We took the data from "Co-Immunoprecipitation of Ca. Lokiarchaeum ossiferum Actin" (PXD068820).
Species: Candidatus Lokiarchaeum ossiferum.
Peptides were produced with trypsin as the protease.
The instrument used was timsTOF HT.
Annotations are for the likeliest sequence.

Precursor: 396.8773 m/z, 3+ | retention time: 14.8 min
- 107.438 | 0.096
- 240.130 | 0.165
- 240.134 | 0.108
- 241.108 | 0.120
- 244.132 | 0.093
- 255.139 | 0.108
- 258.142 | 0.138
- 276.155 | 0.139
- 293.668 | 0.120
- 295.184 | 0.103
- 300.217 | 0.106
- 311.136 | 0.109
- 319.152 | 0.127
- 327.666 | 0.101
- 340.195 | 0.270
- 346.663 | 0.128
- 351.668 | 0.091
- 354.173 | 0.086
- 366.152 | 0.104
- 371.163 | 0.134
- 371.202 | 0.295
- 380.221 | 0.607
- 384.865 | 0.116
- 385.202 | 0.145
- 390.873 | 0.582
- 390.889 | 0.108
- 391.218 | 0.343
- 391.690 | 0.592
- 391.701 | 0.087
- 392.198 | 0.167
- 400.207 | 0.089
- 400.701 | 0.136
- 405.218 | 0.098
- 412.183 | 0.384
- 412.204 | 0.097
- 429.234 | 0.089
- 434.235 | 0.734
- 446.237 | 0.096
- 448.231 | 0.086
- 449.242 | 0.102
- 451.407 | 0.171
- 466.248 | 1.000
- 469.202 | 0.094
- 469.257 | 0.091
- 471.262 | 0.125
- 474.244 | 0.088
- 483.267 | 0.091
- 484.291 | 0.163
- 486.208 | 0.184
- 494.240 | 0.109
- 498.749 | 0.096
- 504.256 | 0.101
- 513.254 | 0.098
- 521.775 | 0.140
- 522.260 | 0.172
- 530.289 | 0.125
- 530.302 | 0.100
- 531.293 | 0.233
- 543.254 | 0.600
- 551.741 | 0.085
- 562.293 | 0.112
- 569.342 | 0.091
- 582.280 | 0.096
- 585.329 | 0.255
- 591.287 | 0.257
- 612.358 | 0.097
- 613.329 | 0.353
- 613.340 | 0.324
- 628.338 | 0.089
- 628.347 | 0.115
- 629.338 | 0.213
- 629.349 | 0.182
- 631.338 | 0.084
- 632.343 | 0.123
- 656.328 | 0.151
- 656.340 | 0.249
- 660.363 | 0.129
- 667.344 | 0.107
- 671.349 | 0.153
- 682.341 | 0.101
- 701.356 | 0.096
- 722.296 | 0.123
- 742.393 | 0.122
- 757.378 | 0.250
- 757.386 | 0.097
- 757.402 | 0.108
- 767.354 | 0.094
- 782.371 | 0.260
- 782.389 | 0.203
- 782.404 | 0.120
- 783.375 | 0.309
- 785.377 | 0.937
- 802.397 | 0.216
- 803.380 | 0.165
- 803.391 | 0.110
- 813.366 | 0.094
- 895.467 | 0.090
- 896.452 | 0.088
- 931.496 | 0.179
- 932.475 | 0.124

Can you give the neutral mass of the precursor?
Using (m/z − 1.00728) × 3, the mass is 1187.610 Da.

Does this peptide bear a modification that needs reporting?
No modifications to list.

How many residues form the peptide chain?
Peptide length = 10 residues.

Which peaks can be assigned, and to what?
466.248: y8^2; 380.221: y6^2; 391.690: b7-18^2; 390.873: precursor-18^3; 412.183: b4-18; 783.375: b7-17; 371.202: internal DVR; 782.371: b7-18; 931.496: y8; 521.775: y9-17^2; 276.155: y2; 258.142: b2; 400.701: b7^2; 660.363: y5; 530.289: y9^2; 240.134: b2-18; 667.344: b6-18; 513.254: b9-17^2; 895.467: b8-18; 896.452: b8-17; 448.231: b8-18^2

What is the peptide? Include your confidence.
EKGDVRDIEK (prob. 0.95)